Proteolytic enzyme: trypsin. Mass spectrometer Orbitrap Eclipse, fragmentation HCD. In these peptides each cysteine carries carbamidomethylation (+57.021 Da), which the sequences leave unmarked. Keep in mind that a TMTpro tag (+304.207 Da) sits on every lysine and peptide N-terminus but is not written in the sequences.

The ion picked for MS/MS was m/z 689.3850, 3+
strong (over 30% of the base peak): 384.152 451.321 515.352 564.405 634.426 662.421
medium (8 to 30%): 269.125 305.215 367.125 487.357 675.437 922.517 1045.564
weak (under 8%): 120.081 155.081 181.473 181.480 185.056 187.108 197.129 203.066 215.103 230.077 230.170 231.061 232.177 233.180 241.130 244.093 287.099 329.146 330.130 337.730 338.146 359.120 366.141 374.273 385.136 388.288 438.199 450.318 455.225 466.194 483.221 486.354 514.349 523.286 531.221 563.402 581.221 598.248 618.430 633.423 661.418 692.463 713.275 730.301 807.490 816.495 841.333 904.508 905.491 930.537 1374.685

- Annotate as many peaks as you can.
  662.42 -> b3, 515.35 -> b2, 451.32 -> y1, 384.15 -> int PGND, 634.43 -> a3, 564.41 -> y2, 487.36 -> a2, 305.22 -> tag ion, 1045.56 -> b7, 269.13 -> int PGN, 922.52 -> y5, 675.44 -> y3-NH3, 598.25 -> int PGNDVD, 120.08 -> immonium F, 692.46 -> y3, 807.49 -> y4, 155.08 -> int PG, 483.22 -> int PGNDV, 816.50 -> b5, 231.06 -> int DD, 374.27 -> a1, 230.08 -> int ND, 187.11 -> int DV-CO, 244.09 -> int DQ, 359.12 -> int DDQ, 215.10 -> int DV, 287.10 -> int GND, 930.54 -> b6, 203.07 -> int DD-CO, 329.15 -> int NDV, 904.51 -> y5-H2O, 330.13 -> int DVD, 905.49 -> y5-NH3, 1374.69 -> b10

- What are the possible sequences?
    PLFPGNDVDDQLK (0.99)

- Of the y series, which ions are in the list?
  y1, y2, y3, y4 and y5.

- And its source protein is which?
  Cyclin-dependent kinase 5 (CDK5, Q00535, Homo sapiens), residues 201 to 213 (shared; other genes: 1).

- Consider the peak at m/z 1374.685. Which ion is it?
  You are looking at b10 at m/z 1374.685, which corresponds to the first 10 residues (PLFPGNDVDD), charge 1+.

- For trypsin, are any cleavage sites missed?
  No missed cleavages.